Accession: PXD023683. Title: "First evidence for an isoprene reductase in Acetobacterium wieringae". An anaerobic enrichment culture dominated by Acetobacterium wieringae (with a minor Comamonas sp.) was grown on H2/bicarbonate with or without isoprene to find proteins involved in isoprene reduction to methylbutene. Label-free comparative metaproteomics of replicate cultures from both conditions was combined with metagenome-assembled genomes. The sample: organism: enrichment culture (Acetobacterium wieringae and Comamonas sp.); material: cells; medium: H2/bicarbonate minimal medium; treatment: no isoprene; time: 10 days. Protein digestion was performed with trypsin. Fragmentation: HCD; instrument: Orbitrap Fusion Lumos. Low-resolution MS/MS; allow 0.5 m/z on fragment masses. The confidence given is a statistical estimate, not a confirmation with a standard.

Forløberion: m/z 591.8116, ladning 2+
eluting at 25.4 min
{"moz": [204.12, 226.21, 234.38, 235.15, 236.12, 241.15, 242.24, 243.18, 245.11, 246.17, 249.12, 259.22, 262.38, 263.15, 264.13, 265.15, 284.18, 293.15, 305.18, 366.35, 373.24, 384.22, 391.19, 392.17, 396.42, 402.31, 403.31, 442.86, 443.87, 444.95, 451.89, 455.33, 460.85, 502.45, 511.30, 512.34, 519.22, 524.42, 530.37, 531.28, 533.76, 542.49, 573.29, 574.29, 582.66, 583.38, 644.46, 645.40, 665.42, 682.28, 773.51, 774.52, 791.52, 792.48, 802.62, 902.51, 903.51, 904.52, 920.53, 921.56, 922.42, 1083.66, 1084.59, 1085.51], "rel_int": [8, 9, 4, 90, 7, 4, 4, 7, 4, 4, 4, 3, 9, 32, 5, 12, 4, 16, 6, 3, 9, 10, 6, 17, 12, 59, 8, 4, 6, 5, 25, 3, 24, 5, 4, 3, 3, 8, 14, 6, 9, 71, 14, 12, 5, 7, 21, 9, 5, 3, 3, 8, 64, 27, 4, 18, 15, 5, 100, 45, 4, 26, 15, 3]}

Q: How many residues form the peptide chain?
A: A total of 10 residues.

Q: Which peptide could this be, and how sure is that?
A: VYEFNKPTGK
Confidence: 99%
Also possible: n/a

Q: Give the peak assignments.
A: 204.12 y2, 235.15 a2, 245.11 b2-H2O, 246.17 b2-NH3, 263.15 b2, 305.18 y3, 384.22 y4-H2O, 392.17 b3, 396.42 y7++, 402.31 y4, 403.31 y4 M+1, 451.89 y8-H2O++, 460.85 y8++, 511.30 a4, 530.37 y5, 531.28 y5 M+1, 542.49 y9++, 644.46 y6, 645.40 y6 M+1, 773.51 y7-H2O, 774.52 y7-NH3, 791.52 y7, 792.48 y7 M+1, 902.51 y8-H2O, 920.53 y8, 921.56 y8 M+1, 1083.66 y9, 1084.59 y9 M+1

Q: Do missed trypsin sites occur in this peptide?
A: No.

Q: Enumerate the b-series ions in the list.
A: b2 and b3.